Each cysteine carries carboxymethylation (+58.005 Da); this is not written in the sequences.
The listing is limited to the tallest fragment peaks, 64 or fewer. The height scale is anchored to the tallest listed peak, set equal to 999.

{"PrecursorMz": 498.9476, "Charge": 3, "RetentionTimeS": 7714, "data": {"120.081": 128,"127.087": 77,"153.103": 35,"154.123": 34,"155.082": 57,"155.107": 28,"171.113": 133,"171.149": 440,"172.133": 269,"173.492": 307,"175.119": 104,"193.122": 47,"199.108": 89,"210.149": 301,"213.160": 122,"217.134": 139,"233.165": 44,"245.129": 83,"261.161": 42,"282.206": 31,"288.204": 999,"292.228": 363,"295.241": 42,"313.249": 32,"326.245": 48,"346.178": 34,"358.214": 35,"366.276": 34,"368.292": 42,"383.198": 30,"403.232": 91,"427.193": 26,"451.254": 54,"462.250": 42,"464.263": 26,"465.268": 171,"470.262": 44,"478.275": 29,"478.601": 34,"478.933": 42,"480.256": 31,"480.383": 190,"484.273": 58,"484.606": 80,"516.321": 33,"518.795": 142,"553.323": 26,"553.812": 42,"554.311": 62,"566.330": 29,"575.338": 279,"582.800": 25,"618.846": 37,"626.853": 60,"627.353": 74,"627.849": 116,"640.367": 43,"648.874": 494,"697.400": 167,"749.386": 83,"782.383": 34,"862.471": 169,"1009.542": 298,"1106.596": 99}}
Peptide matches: no peptide assigned
Precursor neutral mass: 1493.821 Da

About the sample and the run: The sample comes from Homo sapiens. Experimental condition: material: immortalized podocytes, streptavidin pulldown; treatment: BioID bait Cdc42; genotype: wild type. Digestion was done with trypsin. The peptides were measured on Orbitrap Fusion.